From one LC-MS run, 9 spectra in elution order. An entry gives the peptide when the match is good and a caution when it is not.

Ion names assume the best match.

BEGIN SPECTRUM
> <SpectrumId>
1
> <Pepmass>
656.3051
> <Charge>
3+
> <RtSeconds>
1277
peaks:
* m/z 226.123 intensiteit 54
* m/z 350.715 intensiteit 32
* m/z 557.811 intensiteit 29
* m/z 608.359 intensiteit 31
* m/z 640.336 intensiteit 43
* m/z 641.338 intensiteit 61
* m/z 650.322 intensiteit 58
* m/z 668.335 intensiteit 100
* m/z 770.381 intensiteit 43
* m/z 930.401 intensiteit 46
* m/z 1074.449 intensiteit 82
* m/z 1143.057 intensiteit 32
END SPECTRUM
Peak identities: 640.336: a6, 641.338: y5, 650.322: b6-H2O, 668.335: b6, 770.381: y6, 930.401: y7, 1074.449: y9
ID: EDARPVPQGSC(cam)Q(deam)SELHR, highly likely, 90%
Modifications: carbamidomethylation on C11 and deamidation on Q12 | Molecular formula: C79H127N27O30S | Intensity explained: 71% | Cleavages seen: 5 of 16 | Order not fixed by the main ion series: E1-V6, P7-Q8, G9-S10, S13-R17

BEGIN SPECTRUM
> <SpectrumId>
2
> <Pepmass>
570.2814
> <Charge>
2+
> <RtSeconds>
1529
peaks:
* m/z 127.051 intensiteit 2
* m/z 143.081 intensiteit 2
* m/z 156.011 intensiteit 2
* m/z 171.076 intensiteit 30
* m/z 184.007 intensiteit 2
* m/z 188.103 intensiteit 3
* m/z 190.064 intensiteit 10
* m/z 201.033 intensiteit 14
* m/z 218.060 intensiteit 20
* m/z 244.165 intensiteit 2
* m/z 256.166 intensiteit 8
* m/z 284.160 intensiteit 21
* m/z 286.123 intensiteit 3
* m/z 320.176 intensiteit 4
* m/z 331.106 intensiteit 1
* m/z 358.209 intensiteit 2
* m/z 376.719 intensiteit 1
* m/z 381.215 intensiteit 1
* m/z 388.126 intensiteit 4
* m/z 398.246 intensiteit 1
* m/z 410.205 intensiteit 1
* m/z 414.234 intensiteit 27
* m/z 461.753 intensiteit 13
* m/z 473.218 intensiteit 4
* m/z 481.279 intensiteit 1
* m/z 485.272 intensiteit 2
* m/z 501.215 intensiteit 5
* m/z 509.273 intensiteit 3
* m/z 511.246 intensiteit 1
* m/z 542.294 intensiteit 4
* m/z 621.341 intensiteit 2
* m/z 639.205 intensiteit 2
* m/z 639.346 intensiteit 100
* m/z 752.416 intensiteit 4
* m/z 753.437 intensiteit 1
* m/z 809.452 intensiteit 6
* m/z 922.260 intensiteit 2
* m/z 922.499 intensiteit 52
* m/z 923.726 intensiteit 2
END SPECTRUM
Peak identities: 143.081: int(P(ox)G-CO), 171.076: int(P(ox)G), 190.064: a2, 218.060: b2, 244.165: y2, 284.160: y3-NH3, 320.176: y7++, 331.106: b3, 376.719: y8++, 381.215: int(P(ox)GLP), 388.126: b4, 414.234: y4, 461.753: y10++, 473.218: a5, 485.272: y5, 501.215: b5, 509.273: int(P(ox)GLPGA), 542.294: y6, 639.346: y7, 809.452: y9, 922.499: y10
ID: GC(cam)P(ox)GLPGAP(ox)GPK, more likely than not, 75%

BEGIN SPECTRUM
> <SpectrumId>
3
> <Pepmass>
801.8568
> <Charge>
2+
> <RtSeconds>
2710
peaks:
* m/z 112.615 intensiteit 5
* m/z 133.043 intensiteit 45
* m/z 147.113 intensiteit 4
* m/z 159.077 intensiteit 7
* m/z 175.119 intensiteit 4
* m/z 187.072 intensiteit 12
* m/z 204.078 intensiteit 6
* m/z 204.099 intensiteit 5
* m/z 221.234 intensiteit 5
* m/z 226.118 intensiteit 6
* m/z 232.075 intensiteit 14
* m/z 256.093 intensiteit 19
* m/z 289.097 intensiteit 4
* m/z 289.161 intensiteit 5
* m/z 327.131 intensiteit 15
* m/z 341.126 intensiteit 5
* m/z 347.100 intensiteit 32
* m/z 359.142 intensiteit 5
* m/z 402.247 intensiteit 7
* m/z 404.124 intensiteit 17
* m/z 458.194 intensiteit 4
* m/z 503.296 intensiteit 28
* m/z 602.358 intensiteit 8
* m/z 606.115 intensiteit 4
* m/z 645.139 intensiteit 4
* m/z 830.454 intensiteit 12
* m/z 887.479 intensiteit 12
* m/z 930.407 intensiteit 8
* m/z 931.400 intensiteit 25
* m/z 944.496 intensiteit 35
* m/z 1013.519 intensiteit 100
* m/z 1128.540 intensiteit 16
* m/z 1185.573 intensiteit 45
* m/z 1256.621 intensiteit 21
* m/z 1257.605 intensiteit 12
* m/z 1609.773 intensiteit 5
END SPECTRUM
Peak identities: 133.043: imm. C(cam), 159.077: a2, 175.119: y1, 187.072: b2, 232.075: int(AC(cam)), 289.097: int(C(cam)AG), 289.161: y2, 347.100: b3, 402.247: y3, 404.124: int(C(cam)AGD), 503.296: y4, 602.358: y5, 830.454: y7, 887.479: y8, 944.496: y9, 1013.519: y10, 1128.540: y11, 1185.573: y12, 1256.621: y13
ID: DAC(cam)AGDS(-h2o)GGPMVTLNR, highly likely, 90%
Modifications: carbamidomethylation on C3 and dehydration on S7 | Molecular formula: C63H103N21O24S2 | Intensity explained: 75% | Cleavages seen: 13 of 15 | Order not fixed by the main ion series: D1-A2, P10-M11

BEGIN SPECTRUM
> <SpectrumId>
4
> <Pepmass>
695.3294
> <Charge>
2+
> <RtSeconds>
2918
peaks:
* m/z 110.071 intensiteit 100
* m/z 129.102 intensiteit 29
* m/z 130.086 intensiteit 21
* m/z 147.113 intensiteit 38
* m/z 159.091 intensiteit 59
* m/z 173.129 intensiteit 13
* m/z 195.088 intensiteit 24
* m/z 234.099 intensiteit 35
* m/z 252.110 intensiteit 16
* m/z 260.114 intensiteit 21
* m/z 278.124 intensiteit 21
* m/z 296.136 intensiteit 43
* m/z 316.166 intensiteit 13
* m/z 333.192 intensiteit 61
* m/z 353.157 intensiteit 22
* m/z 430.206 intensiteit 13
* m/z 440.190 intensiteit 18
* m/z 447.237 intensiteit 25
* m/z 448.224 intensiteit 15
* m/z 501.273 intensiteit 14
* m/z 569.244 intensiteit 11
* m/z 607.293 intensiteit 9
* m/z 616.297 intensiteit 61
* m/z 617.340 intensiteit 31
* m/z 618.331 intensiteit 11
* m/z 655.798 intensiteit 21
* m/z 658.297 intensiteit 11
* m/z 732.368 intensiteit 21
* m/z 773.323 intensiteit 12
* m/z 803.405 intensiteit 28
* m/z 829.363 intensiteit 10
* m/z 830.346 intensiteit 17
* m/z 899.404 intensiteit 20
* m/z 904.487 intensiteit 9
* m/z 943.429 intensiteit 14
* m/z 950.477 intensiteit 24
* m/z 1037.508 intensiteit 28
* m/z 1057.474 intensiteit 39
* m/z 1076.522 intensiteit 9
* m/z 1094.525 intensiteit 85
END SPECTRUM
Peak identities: 110.071: imm. H, 129.102: y1-H2O, 130.086: y1-NH3, 147.113: y1, 159.091: imm. W, 195.088: int(HG), 278.124: b3-H2O, 296.136: b3, 316.166: y2-NH3, 333.192: y2, 353.157: b4, 430.206: y3-NH3, 440.190: b5, 447.237: y3, 569.244: b6-H2O, 607.293: y11-H2O++, 616.297: y11++, 617.340: y5, 658.297: b7, 732.368: y6, 773.323: b8, 803.405: y7, 830.346: b9, 943.429: b10, 950.477: y8, 1037.508: y9, 1057.474: b11, 1076.522: y10-H2O, 1094.525: y10
ID: GTHGSFAN(deam)GINWK, almost certain, 99%
Modifications: deamidation on N8 | Molecular formula: C62H88N18O19 | Intensity explained: 83% | Cleavages seen: 11 of 12 | Order not fixed by the main ion series: G1-T2

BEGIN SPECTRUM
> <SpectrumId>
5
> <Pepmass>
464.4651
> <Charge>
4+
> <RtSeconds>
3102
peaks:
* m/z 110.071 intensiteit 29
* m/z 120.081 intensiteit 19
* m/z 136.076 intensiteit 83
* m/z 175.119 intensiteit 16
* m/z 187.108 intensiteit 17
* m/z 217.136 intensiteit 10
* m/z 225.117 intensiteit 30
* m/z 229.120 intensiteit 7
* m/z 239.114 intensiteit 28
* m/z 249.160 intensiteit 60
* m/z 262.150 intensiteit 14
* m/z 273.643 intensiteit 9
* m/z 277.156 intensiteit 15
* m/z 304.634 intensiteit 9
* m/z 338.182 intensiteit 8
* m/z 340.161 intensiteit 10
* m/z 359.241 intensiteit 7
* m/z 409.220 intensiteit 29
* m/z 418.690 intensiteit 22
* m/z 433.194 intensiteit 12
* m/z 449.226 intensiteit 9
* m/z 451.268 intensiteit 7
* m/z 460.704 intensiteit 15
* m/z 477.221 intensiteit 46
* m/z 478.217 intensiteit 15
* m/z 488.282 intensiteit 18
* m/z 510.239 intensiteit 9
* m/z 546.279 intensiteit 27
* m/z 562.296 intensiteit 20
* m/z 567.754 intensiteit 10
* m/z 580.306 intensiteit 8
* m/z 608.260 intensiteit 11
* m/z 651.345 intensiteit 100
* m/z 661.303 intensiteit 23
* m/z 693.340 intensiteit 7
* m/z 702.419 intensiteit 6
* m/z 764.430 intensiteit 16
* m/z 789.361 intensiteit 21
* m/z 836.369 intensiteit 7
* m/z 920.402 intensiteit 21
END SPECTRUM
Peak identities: 110.071: imm. H, 120.081: imm. F, 175.119: y1, 229.120: int(LD), 239.114: b4++, 262.150: y2, 273.643: y4++, 304.634: b5++, 340.161: b3, 409.220: y3, 418.690: b7++, 449.226: a4, 460.704: y7++, 477.221: b4, 510.239: y8++, 546.279: y4, 567.754: y9++, 608.260: b5, 661.303: y5, 789.361: y6, 836.369: b7, 920.402: y7
ID: QQT(-h2o)HMLDVMQDHFSR, more likely than not, 75%

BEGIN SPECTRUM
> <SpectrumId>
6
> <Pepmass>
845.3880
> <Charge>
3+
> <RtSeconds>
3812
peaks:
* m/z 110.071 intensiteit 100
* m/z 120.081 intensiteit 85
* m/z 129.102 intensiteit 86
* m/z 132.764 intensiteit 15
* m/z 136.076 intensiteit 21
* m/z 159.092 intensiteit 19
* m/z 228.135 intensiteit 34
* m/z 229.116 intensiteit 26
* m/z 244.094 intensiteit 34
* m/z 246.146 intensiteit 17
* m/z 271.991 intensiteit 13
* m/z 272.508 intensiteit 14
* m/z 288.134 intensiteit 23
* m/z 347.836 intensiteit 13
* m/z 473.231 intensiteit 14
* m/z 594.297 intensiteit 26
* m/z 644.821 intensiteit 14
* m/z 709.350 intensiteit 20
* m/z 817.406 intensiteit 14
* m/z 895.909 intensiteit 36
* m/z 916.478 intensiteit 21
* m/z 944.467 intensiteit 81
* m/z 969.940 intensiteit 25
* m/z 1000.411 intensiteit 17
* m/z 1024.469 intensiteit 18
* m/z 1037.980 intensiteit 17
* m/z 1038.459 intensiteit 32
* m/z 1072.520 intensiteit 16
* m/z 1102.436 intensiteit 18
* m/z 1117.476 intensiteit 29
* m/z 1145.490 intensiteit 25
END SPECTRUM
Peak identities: 110.071: imm. H, 120.081: imm. F, 159.092: imm. W, 228.135: y2-H2O, 229.116: y2-NH3, 244.094: int(DQ), 246.146: y2, 288.134: a2, 594.297: b9++, 644.821: b10++, 709.350: b11++, 895.909: b14++, 944.467: b7, 1037.980: b16++, 1117.476: y9
ID: WERPFEVKDTEEEDFHVDQV, highly likely, 90%
Modifications: none | Molecular formula: C113H160N28O39 | Intensity explained: 61% | Cleavages seen: 7 of 19 | Order not fixed by the main ion series: W1-V7, K8-D9, E12-D14, F15-H16, V17-D18, Q19-V20

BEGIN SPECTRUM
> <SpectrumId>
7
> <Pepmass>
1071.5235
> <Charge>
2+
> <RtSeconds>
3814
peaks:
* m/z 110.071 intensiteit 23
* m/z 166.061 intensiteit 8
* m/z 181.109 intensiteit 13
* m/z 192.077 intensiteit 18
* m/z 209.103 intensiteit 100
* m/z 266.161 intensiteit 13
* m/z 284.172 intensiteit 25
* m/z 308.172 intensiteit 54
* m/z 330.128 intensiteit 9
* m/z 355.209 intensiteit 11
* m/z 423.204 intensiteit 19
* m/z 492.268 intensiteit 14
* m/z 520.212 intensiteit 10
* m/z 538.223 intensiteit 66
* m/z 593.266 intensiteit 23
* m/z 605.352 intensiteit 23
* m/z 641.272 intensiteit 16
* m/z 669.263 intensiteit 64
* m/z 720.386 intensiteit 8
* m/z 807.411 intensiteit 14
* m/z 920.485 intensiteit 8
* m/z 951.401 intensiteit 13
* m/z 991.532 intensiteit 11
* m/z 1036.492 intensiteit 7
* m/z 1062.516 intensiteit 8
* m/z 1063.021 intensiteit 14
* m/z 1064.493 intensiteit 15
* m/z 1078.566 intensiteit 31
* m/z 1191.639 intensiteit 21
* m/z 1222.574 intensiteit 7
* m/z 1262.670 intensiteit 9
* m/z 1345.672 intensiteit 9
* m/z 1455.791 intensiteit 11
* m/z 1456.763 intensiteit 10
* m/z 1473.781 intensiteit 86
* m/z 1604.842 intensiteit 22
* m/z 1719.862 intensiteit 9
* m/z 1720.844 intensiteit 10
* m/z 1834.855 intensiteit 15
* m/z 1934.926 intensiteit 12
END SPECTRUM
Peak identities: 110.071: imm. H, 181.109: a2, 209.103: b2, 266.161: y2-H2O, 284.172: y2, 308.172: b3, 330.128: int(VDD), 355.209: y3, 423.204: b4, 492.268: y4, 520.212: b5-H2O, 538.223: b5, 605.352: y5, 641.272: a6, 669.263: b6, 720.386: y6, 807.411: y7, 920.485: y8, 951.401: b9, 991.532: y9, 1036.492: a10, 1062.516: p-H2O++, 1063.021: p-NH3++, 1064.493: b10, 1078.566: y10, 1191.639: y11, 1222.574: b12, 1262.670: y12, 1455.791: y14-H2O, 1456.763: y14-NH3, 1473.781: y14, 1604.842: y15, 1719.862: y16, 1834.855: y17
ID: AHVDDMPNALSALSDLHAHK, almost certain, 99%
Modifications: none | Molecular formula: C91H144N28O30S | Intensity explained: 91% | Cleavages seen: 16 of 19 | Order not fixed by the main ion series: A1-H2, P7-N8, H19-K20

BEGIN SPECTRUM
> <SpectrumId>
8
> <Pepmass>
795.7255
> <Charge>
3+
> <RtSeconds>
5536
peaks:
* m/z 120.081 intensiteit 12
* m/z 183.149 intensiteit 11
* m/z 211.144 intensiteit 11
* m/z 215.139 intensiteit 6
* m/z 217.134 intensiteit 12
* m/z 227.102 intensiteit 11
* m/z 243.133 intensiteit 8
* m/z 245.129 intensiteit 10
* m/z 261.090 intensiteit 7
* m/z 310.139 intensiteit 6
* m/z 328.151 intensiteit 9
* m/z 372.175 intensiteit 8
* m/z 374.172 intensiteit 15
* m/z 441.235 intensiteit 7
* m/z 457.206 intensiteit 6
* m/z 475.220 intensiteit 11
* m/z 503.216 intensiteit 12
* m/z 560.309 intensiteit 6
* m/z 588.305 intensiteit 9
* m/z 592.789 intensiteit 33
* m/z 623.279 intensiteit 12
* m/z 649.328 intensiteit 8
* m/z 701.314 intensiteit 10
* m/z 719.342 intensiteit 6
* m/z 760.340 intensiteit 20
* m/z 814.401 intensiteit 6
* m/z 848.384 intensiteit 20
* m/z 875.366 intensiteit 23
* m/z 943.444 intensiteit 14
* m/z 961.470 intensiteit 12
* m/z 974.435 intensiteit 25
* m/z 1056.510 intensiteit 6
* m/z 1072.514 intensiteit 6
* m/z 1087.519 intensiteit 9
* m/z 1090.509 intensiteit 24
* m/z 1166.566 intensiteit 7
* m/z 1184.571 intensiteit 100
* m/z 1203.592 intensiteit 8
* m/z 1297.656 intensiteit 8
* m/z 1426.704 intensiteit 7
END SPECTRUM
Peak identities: none made
ID: none found

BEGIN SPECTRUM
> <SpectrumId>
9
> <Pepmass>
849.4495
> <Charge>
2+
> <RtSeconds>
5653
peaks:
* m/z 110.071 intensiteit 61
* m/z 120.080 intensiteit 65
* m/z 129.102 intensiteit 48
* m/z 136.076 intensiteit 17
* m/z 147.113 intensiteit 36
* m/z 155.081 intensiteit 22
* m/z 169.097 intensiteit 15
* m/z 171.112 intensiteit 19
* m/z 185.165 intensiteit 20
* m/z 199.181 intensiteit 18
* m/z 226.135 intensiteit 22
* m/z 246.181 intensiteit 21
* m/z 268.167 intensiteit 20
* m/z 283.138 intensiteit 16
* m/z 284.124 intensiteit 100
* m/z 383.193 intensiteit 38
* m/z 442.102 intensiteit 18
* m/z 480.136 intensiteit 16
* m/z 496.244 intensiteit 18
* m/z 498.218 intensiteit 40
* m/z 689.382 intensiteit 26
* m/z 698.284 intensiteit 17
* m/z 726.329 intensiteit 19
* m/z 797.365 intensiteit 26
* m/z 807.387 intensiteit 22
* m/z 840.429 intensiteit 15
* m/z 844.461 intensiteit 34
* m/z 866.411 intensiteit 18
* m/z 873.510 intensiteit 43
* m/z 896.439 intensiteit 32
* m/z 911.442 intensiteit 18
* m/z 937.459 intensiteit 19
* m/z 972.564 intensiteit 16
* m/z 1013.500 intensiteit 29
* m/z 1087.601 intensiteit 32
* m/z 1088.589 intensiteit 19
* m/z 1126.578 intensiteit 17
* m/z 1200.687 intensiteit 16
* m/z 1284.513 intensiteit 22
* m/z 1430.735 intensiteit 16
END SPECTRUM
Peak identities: 129.102: y1-H2O, 147.113: y1, 155.081: b2, 246.181: y2, 268.167: b3, 383.193: b4, 498.218: b5, 689.382: y6, 726.329: b7, 807.387: b8-H2O, 873.510: y8, 896.439: b9, 972.564: y9, 1087.601: y10, 1200.687: y11, 1430.735: y13
ID: PGLDDLDVALSNLEVK, almost certain, 99%
Modifications: none | Molecular formula: C74H124N18O27 | Intensity explained: 41% | Cleavages seen: 11 of 15 | Order not fixed by the main ion series: P1-G2, S11-E14

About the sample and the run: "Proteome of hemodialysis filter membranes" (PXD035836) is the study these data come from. Source organism: Homo sapiens. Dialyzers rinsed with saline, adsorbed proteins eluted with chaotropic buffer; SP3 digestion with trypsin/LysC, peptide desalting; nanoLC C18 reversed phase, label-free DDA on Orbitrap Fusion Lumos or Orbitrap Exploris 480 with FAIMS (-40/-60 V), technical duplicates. Sample conditions: material: hemodialysis membrane eluate; clinical group: end stage renal disease; treatment: hemodialysis; extract: chaotropic buffer elution; time: day 9; method: Orbitrap Exploris 480 with FAIMS. The proteins underwent trypsin digestion. Dissociation method: HCD.